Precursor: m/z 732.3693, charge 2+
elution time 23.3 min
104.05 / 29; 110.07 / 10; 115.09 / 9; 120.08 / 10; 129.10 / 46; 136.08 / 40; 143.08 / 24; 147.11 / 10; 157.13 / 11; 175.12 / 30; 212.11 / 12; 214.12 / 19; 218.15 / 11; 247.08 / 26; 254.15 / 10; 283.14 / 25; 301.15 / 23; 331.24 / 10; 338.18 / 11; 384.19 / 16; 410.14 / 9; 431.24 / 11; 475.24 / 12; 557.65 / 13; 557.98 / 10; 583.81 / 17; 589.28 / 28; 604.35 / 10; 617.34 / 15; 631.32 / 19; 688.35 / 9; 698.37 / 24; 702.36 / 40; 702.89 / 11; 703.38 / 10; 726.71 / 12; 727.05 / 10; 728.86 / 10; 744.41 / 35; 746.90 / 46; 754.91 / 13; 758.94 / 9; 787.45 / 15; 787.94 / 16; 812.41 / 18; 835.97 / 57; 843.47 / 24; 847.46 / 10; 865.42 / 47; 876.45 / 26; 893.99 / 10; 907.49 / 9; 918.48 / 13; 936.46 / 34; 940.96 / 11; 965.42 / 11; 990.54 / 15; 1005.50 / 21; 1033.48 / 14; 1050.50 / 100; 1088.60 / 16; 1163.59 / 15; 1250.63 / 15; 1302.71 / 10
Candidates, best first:
  AAASINAYLNGENR (confidence 0.99)
Modified residues: none
Chemical formula: C61H98N20O22
Precursor error: +5.2 ppm
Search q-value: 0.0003
Source protein: Ferredoxin-NADP+ reductase (DEACI_2509, A0A8S0VXP4)
Species: Acididesulfobacillus acetoxydans
Neutral mass: 1462.724 Da
Residues the ladder does not order: G11-N13
Interpreted peaks: 115.09: a2, 136.08: imm Y, 143.08: b2, 175.12: y1, 214.12: b3, 283.14: b4-H2O, 301.15: b4, 475.24: y4, 589.28: y5, 702.36: y6, 865.42: y7, 936.46: y8, 1033.48: y9-NH3, 1050.50: y9, 1163.59: y10, 1250.63: y11

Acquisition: The biological source of the sample is Acididesulfobacillus acetoxydans. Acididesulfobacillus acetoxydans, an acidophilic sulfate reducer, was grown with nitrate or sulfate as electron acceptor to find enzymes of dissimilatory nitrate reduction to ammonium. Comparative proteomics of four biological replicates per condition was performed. Sample details: strain: DSM 29876; material: cells; medium: anoxic basal medium with glycerol and yeast extract; time: mid-exponential phase; treatment: nitrate as electron acceptor (20 mM nitrate). Enzyme: trypsin. Run on Orbitrap Exploris 480, fragmented with HCD.